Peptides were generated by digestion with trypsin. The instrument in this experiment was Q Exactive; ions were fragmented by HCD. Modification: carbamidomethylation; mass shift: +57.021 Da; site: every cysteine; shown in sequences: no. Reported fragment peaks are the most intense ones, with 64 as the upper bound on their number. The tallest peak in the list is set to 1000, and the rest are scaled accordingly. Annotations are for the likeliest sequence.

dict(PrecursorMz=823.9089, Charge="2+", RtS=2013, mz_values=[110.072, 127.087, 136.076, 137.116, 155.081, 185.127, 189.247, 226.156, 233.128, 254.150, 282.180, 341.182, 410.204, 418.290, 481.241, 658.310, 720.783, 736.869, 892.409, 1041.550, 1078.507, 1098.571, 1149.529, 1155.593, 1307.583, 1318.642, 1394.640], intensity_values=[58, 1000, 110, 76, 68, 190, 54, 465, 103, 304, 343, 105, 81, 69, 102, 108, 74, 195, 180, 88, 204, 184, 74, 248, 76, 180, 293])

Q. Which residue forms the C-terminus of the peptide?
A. Arginine, i.e. R.

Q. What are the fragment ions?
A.
136.076  Imm-Y
185.127  y1
282.180  y2
418.290  y3
736.869  y14^2+
1041.550  y9
1098.571  y10
1155.593  y11
1318.642  y12

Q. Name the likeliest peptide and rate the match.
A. SSGPYGGGGQYFAK(+8)PR(+10)
Probability: 0.99

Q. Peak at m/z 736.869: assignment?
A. The ion at m/z 736.869 is y14^2+, corresponding to the last 14 residues (GPYGGGGQYFAKPR), charge 2+.